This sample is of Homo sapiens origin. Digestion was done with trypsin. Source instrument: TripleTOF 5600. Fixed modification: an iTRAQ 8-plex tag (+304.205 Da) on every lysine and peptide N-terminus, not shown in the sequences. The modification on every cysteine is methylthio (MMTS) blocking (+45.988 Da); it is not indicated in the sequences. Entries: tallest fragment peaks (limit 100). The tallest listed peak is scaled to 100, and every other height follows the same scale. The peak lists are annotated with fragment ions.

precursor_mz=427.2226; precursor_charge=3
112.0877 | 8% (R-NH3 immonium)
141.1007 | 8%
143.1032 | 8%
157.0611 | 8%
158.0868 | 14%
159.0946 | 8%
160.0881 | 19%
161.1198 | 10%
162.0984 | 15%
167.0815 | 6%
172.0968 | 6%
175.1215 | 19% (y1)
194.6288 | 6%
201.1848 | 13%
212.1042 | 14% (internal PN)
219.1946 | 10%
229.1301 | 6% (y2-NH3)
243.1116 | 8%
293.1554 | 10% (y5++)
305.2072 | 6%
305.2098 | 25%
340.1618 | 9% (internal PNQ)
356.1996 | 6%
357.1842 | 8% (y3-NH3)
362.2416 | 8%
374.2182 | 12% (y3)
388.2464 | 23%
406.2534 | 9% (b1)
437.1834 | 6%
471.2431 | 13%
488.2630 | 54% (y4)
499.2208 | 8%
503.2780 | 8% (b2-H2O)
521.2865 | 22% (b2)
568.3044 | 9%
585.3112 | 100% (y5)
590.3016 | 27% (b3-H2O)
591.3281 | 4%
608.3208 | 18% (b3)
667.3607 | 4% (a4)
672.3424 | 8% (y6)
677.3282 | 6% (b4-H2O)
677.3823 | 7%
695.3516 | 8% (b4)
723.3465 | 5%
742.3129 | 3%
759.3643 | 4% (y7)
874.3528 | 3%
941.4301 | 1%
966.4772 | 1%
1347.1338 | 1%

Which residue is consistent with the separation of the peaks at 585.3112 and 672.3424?
Taking the difference yields 87.0312, in agreement with serine (S), residue mass 87.0320.

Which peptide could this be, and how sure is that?
TDSSPNQAR - confident, 99%